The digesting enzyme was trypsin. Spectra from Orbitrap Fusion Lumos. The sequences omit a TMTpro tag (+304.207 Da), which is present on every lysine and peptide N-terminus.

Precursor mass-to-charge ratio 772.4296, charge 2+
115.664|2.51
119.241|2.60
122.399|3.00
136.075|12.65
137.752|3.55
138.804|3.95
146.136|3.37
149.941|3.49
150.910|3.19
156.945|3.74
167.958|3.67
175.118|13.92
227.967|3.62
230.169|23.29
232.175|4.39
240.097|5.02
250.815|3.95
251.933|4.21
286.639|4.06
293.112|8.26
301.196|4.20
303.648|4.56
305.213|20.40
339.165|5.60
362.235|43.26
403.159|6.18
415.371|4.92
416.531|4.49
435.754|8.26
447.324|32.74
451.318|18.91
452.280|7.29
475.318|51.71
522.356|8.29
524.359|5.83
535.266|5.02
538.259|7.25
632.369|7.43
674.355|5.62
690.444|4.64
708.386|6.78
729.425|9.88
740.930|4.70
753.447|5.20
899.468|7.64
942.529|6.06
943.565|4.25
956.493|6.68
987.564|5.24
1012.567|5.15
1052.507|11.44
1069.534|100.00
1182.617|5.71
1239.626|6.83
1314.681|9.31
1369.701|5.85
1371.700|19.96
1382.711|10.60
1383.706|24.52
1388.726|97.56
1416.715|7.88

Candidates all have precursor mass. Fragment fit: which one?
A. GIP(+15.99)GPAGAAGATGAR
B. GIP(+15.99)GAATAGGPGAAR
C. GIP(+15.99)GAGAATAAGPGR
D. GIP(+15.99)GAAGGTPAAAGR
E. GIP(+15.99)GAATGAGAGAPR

A

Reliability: high, 90%
Matched peaks: 1069.534 is y13+ | 475.318 is b2+ | 362.235 is b1+ | 447.324 is a2+ | 305.213 is intact tag | 175.118 is y1+ | 1052.507 is y13-NH3+ | 899.468 is y11+ | 956.493 is y12+ | 1182.617 is y14+ | 674.355 is y8+ | 339.165 is int(P(+15.99)GPA) | 1012.567 is b9+ | 535.266 is y13++